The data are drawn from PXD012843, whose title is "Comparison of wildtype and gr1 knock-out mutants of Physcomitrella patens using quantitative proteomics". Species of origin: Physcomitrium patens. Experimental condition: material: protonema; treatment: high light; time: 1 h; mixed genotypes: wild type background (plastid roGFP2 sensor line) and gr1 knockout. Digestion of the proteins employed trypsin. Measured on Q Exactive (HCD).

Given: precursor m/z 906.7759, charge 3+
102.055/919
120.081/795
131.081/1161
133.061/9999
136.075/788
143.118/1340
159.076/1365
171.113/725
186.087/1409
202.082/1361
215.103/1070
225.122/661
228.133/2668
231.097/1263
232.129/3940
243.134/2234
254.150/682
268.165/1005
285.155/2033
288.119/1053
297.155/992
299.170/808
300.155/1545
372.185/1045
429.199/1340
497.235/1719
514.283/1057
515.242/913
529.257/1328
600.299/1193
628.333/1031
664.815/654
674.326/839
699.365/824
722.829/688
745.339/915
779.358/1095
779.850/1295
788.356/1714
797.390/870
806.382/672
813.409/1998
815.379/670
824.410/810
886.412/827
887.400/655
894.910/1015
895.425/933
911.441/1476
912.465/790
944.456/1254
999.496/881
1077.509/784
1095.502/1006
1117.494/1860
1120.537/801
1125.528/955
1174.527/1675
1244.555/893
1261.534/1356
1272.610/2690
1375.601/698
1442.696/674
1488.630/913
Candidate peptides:
1) SAEYM(ox)THAPLGSLNSVGGVATEINAVN (0.90)
Modifications: oxidation on M5; Molecular formula: C115H184N32O42S; Calculated monoisotopic mass: 2717.2967 Da; Error: +3.4 ppm; Protein: Photosystem II CP43 reaction center protein (psbC, Q6YXN9); Position in protein: 392-418; Organism: Physcomitrium patens; Observed mass: 2717.306 Da; Cleavage: one end was not made by the enzyme; Order not fixed by the main ion series: S1-A2, Y4-L10, L13-S15, V16-G18, A20-A25
Peaks accounted for: 133.061 (y1) | 232.129 (y2) | 159.076 (b2) | 288.119 (b3) | 1117.494 (b10) | 1174.527 (b11) | 1261.534 (b12) | 788.356 (b15^2) | 894.910 (b18^2) | 944.456 (b19^2) | 215.103 (y2-17) | 285.155 (y3-18) | 813.409 (y8-18) | 912.465 (y9-18) | 779.358 (b15-18^2) | 779.850 (b15-17^2) | 886.412 (b18-17^2) | 131.081 (a2) | 143.118 (internal-LG-28) | 171.113 (internal-LG) | 186.087 (internal-NA) | 202.082 (internal-NS) | 225.122 (internal-EI-18) | 228.133 (internal-LN) | 231.097 (internal-TE) | 243.134 (internal-EI) | 268.165 (internal-PLG) | 299.170 (internal-INA) | 372.185 (internal-GSLN) | 102.055 (immonium E) | 136.075 (immonium Y)